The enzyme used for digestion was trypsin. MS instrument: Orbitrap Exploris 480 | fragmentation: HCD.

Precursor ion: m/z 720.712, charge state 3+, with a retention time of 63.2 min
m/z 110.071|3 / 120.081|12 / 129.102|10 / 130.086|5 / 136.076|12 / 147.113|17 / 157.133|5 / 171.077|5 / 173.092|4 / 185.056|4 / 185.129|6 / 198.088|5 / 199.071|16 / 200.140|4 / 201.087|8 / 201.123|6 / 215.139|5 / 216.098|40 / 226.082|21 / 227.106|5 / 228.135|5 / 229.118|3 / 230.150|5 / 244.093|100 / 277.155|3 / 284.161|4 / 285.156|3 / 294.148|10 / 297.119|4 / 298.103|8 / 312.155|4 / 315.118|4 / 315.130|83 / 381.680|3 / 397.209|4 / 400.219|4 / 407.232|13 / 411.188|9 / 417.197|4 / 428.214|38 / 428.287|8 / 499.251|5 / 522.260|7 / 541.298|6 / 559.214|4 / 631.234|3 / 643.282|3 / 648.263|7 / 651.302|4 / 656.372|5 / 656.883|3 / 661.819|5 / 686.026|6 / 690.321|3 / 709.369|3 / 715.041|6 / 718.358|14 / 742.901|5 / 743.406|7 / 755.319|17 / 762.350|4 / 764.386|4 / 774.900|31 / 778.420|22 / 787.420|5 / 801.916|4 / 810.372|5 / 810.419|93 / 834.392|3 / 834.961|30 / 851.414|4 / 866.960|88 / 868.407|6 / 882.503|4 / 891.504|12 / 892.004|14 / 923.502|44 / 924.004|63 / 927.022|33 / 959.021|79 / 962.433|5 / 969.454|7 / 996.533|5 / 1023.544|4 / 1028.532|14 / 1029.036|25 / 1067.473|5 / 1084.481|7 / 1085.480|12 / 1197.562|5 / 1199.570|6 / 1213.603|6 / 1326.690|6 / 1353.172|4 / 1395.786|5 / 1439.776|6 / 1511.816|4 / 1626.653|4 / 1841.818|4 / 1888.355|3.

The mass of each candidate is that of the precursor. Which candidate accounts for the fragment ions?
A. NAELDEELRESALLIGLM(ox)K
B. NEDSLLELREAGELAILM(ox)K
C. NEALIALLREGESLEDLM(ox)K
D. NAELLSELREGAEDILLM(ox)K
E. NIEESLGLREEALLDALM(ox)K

C.

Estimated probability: 99%
Labelled peaks:
147.113: y1
294.148: y2
407.232: y3
522.260: y4
651.302: y5
764.386: y6
851.414: y7
661.819: y11^2
718.358: y12^2
774.900: y13^2
810.419: y14^2
866.960: y15^2
923.502: y16^2
959.021: y17^2
1023.544: y18^2
244.093: b2
315.130: b3
428.214: b4
541.298: b5
129.102: y1-H2O
130.086: y1-NH3
230.150: y2-CH4SO
787.420: y7-CH4SO
834.392: y7-NH3
742.901: y13-CH4SO^2
778.420: y14-CH4SO^2
834.961: y15-CH4SO^2
891.504: y16-CH4SO^2
927.022: y17-CH4SO^2
226.082: b2-H2O
297.119: b3-H2O
298.103: b3-NH3
411.188: b4-NH3
216.098: a2
400.219: a4
715.041: p-NH3^3
157.133: int. AL-CO
173.092: int. EA-CO
185.129: int. AL
201.087: int. EA
201.123: int. SL
229.118: int. DL
743.406: y13-CH4SO^2+i
892.004: y16-CH4SO^2+i
924.004: y16^2+i